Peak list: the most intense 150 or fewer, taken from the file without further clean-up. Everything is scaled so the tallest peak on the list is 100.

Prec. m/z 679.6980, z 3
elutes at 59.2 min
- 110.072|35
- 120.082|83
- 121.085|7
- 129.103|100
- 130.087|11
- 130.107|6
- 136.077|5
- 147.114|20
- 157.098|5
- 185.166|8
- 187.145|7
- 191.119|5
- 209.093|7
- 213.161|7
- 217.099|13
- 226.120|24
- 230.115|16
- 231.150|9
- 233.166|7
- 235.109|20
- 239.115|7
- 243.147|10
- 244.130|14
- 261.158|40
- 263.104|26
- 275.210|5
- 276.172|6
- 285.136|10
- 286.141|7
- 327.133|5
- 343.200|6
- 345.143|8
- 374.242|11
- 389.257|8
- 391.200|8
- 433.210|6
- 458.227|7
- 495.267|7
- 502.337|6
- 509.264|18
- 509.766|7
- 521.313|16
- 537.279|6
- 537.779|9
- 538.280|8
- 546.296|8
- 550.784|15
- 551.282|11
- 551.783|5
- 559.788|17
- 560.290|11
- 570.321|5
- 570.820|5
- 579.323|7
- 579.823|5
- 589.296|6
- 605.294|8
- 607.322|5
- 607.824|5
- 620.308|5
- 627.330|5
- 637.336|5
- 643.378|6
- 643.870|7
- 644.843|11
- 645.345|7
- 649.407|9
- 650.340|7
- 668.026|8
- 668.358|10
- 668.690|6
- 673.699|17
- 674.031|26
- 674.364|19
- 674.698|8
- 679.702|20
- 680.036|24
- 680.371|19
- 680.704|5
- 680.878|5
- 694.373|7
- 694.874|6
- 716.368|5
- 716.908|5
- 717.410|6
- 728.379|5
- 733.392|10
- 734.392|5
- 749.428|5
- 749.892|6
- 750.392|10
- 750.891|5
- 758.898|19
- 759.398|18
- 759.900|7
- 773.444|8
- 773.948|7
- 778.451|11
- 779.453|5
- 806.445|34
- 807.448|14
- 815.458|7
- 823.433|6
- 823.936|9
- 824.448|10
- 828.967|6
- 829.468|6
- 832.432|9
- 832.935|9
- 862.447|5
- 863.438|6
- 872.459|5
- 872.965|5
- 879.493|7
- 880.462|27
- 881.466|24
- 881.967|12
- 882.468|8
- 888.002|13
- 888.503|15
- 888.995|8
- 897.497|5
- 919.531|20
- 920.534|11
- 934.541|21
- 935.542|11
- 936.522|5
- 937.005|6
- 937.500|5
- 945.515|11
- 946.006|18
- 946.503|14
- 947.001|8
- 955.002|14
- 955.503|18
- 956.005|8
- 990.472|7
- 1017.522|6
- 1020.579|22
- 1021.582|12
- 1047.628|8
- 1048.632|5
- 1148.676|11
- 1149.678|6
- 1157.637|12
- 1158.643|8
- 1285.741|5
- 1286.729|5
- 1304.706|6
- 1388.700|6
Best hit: KFDTQLFHTIGVEFLNK
Est. probability: 99%
Alternatives: none
Modifications: none | Backbone bonds with an ion: 15 of 16 | From protein: Ras-related protein Rab-9A (RAB9A, P51151) | Species: Homo sapiens | Measured neutral mass: 2036.072 Da | Residues the ladder does not order: T4-Q5
Labelled peaks: 147.114 -> y1 | 261.158 -> y2 | 374.242 -> y3 | 521.313 -> y4 | 749.428 -> y6 | 806.445 -> y7 | 919.531 -> y8 | 1020.579 -> y9 | 1157.637 -> y10 | 579.323 -> y10(2+) | 1304.706 -> y11 | 955.002 -> y16(2+) | 276.172 -> b2 | 391.200 -> b3 | 620.308 -> b5 | 733.392 -> b6 | 880.462 -> b7 | 1017.522 -> b8 | 509.264 -> b8(2+) | 559.788 -> b9(2+) | 644.843 -> b11(2+) | 694.373 -> b12(2+) | 758.898 -> b13(2+) | 832.432 -> b14(2+) | 129.103 -> y1-H2O | 130.087 -> y1-NH3 | 243.147 -> y2-H2O | 244.130 -> y2-NH3 | 570.321 -> y10-H2O(2+) | 872.459 -> y15-H2O(2+) | 716.368 -> b6-NH3 | 862.447 -> b7-H2O | 863.438 -> b7-NH3 | 550.784 -> b9-H2O(2+) | 607.322 -> b10-H2O(2+) | 749.892 -> b13-H2O(2+) | 750.392 -> b13-NH3(2+) | 823.433 -> b14-H2O(2+) | 673.699 -> parent-H2O(3+) | 674.031 -> parent-NH3(3+) | 679.702 -> parent(3+) | 157.098 -> internal GV | 230.115 -> internal TQ | 235.109 -> internal FD-CO | 239.115 -> internal HT | 263.104 -> internal FD | 285.136 -> internal FH | 286.141 -> internal GVE | 327.133 -> internal DTQ-H2O | 343.200 -> internal TQL | 345.143 -> internal DTQ | 433.210 -> internal GVEF | 458.227 -> internal DTQL | 110.072 -> imm. H | 120.082 -> imm. F | 121.085 -> imm. F iso1 | 130.107 -> y1-H2O iso1 | 509.766 -> b8(2+) iso1 | 551.282 -> b9-H2O(2+) iso1 | 551.783 -> b9-H2O(2+) iso2 | 560.290 -> b9(2+) iso1 | 570.820 -> y10-H2O(2+) iso1 | 579.823 -> y10(2+) iso1 | 607.824 -> b10-H2O(2+) iso1 | 645.345 -> b11(2+) iso1 | 674.364 -> parent-NH3(3+) iso1 | 674.698 -> parent-NH3(3+) iso2 | 680.036 -> parent(3+) iso1 | 680.371 -> parent(3+) iso2 | 680.704 -> parent(3+) iso3 | 694.874 -> b12(2+) iso1 | 734.392 -> b6 iso1 | 750.891 -> b13-NH3(2+) iso1 | 759.398 -> b13(2+) iso1 | 759.900 -> b13(2+) iso2 | 807.448 -> y7 iso1 | 823.936 -> b14-H2O(2+) iso1 | 832.935 -> b14(2+) iso1 | 872.965 -> y15-H2O(2+) iso1 | 881.466 -> b7 iso1 | 882.468 -> b7 iso2 | 920.534 -> y8 iso1 | 955.503 -> y16(2+) iso1 | 956.005 -> y16(2+) iso2 | 1021.582 -> y9 iso1 | 1158.643 -> y10 iso1

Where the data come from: The sample analysed here came from Homo sapiens. Acquired with HCD fragmentation.